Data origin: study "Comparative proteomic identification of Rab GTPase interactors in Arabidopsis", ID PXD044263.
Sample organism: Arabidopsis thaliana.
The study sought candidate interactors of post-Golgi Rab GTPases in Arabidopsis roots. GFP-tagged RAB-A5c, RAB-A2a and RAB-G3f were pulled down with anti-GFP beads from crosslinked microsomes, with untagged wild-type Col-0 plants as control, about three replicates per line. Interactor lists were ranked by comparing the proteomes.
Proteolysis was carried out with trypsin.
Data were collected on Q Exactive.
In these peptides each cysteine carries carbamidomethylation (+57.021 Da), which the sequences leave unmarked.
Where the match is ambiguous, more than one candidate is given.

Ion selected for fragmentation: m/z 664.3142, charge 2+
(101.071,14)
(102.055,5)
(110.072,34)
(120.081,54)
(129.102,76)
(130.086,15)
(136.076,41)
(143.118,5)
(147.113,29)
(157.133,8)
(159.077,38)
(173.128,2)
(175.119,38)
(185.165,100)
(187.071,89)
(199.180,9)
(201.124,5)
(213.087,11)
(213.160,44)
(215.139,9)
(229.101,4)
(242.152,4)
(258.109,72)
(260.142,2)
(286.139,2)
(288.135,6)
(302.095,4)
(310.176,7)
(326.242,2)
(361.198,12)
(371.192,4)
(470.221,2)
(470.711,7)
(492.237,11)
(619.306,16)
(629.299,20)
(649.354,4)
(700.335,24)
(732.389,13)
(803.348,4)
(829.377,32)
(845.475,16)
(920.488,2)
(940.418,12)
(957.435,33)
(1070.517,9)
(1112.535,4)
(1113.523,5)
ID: DAALQEAHMWR
Probability correct: 99%
Modified residues: none
Elemental formula: C57H86N18O17S
Error: -0.0 ppm
Explained intensity: 47%
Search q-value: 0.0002
Neutral mass: 1326.614 Da
Ion assignments:
  101.071 Q immonium
  102.055 E immonium
  110.072 H immonium
  159.077 a2
  175.119 y1
  187.071 b2
  242.152 LQ internal
  258.109 b3
  361.198 y2
  371.192 b4
  470.221 y7-H2O^2
  470.711 y7-NH3^2
  492.237 y3
  629.299 y4
  700.335 y5
  829.377 y6
  957.435 y7
  1070.517 y8